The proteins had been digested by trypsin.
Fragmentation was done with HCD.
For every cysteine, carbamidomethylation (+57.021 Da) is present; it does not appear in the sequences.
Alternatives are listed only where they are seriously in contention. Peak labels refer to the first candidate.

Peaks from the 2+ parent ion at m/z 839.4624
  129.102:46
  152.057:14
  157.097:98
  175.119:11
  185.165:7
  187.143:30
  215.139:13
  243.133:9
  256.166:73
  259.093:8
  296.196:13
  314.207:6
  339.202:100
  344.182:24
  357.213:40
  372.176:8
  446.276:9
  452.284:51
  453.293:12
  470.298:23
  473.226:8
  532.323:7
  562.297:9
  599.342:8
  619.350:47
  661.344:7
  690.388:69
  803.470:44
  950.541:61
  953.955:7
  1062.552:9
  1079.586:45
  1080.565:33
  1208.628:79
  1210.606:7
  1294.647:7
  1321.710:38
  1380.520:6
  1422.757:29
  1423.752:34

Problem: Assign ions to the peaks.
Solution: 129.102: a1; 157.097: b1; 187.143: int TL-CO; 215.139: int TL; 243.133: int LE; 256.166: b2; 259.093: int EE; 296.196: int VTL-H2O; 314.207: int VTL; 339.202: b3-H2O; 344.182: int TLE; 357.213: b3; 372.176: int LEE; 452.284: b4-H2O; 470.298: b4; 473.226: int TLEE; 532.323: y4; 599.342: b5; 619.350: y5; 690.388: y6; 803.470: y7; 950.541: y8; 1062.552: y9-NH3; 1079.586: y9; 1208.628: y10; 1321.710: y11; 1422.757: y12; 1423.752: y12 isotope

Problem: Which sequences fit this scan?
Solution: [Carbamyl]-LVTLEEFLASTQRK [firm]

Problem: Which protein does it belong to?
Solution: Nucleobindin-1 (NUCB1, Q02818), residues 311 to 324.